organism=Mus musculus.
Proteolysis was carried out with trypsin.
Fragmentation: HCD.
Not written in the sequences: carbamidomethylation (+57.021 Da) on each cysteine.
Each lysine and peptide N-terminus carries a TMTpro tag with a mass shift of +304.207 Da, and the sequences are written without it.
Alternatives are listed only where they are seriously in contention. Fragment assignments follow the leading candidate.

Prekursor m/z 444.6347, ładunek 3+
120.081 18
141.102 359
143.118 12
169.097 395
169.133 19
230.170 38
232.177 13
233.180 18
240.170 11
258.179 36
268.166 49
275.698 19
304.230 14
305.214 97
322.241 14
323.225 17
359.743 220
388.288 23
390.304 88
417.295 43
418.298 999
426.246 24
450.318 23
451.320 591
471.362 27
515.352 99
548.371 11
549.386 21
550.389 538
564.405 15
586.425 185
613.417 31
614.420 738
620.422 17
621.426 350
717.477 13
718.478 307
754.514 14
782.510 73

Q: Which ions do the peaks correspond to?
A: int PA-CO at 141.102, int PA at 169.097, int VPA at 268.166, y2^2 at 275.698, tag ion at 305.214, y4^2 at 359.743, a1 at 390.304, b1 at 418.298, y1 at 451.320, b2 at 515.352, y2 at 550.389, a3 at 586.425, b3 at 614.420, y3 at 621.426, y4 at 718.478, a5 at 754.514, b5 at 782.510

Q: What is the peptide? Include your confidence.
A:
1. LPVPAVK | 0.99

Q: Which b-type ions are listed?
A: b1, b2, b3 and b5.

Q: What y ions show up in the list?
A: y1, y2, y3 and y4.